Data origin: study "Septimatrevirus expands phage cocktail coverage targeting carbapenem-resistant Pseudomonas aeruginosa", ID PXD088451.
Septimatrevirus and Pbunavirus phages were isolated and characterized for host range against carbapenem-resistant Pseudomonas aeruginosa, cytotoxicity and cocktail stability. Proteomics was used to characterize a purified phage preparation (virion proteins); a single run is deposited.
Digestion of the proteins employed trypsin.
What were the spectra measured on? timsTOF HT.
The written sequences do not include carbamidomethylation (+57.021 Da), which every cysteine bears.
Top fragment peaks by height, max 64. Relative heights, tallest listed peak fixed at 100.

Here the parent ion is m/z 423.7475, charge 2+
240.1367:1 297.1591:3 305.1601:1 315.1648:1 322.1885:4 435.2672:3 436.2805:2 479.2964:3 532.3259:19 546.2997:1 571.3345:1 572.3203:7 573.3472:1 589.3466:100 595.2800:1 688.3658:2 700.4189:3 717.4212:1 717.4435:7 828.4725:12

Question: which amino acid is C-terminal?
That is arginine (R).

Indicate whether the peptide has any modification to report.
No reportable modification.

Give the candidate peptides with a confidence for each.
EKGPIFR
How sure: very high

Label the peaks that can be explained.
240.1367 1 b2-H2O
297.1591 3 b3-H2O
305.1601 1 y2-NH3
315.1648 1 b3
322.1885 4 y2
435.2672 3 y3
436.2805 2 ?
479.2964 3 ?
532.3259 19 y4
546.2997 1 ?
571.3345 1 ?
572.3203 7 y5-NH3
573.3472 1 ?
589.3466 100 y5
595.2800 1 ?
688.3658 2 ?
700.4189 3 y6-NH3
717.4212 1 ?
717.4435 7 y6
828.4725 12 ?

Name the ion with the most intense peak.
Ion: y5. m/z: 589.3466. Corresponds to the last 5 residues (GPIFR), charge 1+.